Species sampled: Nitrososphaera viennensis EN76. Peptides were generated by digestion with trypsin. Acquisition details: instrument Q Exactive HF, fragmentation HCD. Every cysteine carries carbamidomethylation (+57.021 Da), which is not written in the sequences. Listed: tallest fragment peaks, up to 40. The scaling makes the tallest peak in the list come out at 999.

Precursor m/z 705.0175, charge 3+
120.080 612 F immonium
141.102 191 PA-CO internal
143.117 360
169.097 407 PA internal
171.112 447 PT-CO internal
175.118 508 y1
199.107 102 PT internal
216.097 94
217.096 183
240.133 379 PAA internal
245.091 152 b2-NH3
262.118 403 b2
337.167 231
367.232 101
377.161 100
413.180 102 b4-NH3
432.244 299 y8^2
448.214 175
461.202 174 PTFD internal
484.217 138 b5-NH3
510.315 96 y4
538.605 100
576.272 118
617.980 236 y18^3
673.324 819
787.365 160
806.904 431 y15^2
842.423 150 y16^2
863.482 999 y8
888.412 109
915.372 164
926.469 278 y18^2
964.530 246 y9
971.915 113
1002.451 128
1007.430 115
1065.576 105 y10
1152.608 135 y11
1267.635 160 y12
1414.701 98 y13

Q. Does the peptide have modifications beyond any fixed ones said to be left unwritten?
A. Nope.

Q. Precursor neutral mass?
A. In daltons, 2112.031, from (m/z − 1.00728) × 3.

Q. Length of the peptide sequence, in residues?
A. A total of 20 residues.

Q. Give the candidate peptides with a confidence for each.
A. FNPAAPTFDSTTPANAHVVR, very strong